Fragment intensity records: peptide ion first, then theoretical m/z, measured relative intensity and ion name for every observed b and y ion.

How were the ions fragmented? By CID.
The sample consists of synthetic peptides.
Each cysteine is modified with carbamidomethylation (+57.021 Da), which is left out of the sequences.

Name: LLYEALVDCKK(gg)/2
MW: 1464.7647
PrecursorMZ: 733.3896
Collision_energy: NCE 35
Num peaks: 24
227.175 4 b(2)+
261.156 3 y(1)+
389.251 5 y(2)+
390.239 7 b(3)+
438.734 1 y(6)++
474.253 6 y(7)++
519.281 9 b(4)+
538.774 3 y(8)++
549.281 40 y(3)+
590.318 21 b(5)+
603.315 5 b(10)++
620.306 52 y(9)++
664.308 100 y(4)+
676.848 25 y(10)++
703.403 39 b(6)+
763.377 68 y(5)+
802.471 30 b(7)+
876.461 49 y(6)+
917.498 13 b(8)+
947.498 40 y(7)+
1076.541 18 y(8)+
1077.529 9 b(9)+
1205.623 3 b(10)+
1239.604 16 y(9)+

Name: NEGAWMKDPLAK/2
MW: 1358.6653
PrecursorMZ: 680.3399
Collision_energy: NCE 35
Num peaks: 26
218.150 5 y(2)+
244.093 5 b(2)+
301.114 5 b(3)+
331.234 2 y(3)+
372.151 4 b(4)+
428.287 85 y(4)+
494.768 2 y(8)++
515.227 2 b(9)++
530.286 4 y(9)++
543.314 7 y(5)+
558.231 5 b(5)+
558.797 27 y(10)++
571.769 2 b(10)++
607.287 3 b(11)++
623.318 8 y(11)++
671.409 32 y(6)+
689.271 7 b(6)+
802.449 15 y(7)+
817.366 3 b(7)+
932.393 100 b(8)+
988.528 17 y(8)+
1029.446 1 b(9)+
1059.566 2 y(9)+
1116.587 7 y(10)+
1142.530 6 b(10)+
1213.567 8 b(11)+

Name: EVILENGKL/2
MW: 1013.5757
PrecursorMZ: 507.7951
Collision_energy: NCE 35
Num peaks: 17
229.118 22 b(2)+
260.197 17 y(2)+
317.218 15 y(3)+
337.198 5 y(6)++
342.202 13 b(3)+
393.740 45 y(7)++
431.261 70 y(4)+
442.248 75 b(8)++
443.274 5 y(8)++
455.286 8 b(4)+
560.304 100 y(5)+
584.329 10 b(5)+
673.388 83 y(6)+
698.372 3 b(6)+
755.393 38 b(7)+
786.472 48 y(7)+
883.488 22 b(8)+

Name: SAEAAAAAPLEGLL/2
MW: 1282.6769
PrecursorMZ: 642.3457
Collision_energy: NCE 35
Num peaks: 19
245.186 6 y(2)+
288.119 2 b(3)+
302.207 2 y(3)+
359.156 3 b(4)+
430.193 22 b(5)+
431.250 10 y(4)+
501.230 32 b(6)+
544.334 8 y(5)+
572.267 81 b(7)+
712.424 100 y(7)+
740.357 1 b(9)+
783.461 34 y(8)+
853.441 3 b(10)+
854.498 39 y(9)+
925.535 5 y(10)+
982.484 4 b(11)+
996.572 2 y(11)+
1039.505 31 b(12)+
1152.589 7 b(13)+

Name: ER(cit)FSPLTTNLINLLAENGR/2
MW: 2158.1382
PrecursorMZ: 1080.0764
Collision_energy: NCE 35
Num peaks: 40
346.183 10 y(3)+
434.203 4 b(3)+
475.226 9 y(4)+
521.235 4 b(4)+
546.263 25 y(5)+
556.825 4 y(10)++
580.801 5 b(10)++
613.846 3 y(11)++
618.288 3 b(5)+
664.370 4 y(12)++
694.364 8 b(12)++
750.906 8 b(13)++
772.431 14 y(7)+
819.962 38 y(15)++
832.420 20 b(7)+
863.478 25 y(16)++
886.474 23 y(8)+
907.488 18 b(16)++
933.468 14 b(8)+
937.013 9 y(17)++
964.510 5 b(17)++
993.021 8 b(18)++
999.558 10 y(9)+
1015.555 100 y(18)++
1047.510 60 b(9)+
1112.642 9 y(10)+
1160.595 5 b(10)+
1226.685 38 y(11)+
1273.679 3 b(11)+
1327.733 29 y(12)+
1387.722 10 b(12)+
1428.781 17 y(13)+
1500.806 13 b(13)+
1541.865 9 y(14)+
1613.890 14 b(14)+
1638.917 26 y(15)+
1813.969 4 b(16)+
1873.018 9 y(17)+
1928.012 52 b(17)+
1985.034 6 b(18)+

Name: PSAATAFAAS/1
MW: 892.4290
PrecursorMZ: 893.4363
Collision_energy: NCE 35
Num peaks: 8
327.166 4 b(4)+
428.214 4 b(5)+
499.251 14 b(6)+
567.277 2 y(6)+
638.314 1 y(7)+
646.320 33 b(7)+
717.357 49 b(8)+
788.394 100 b(9)+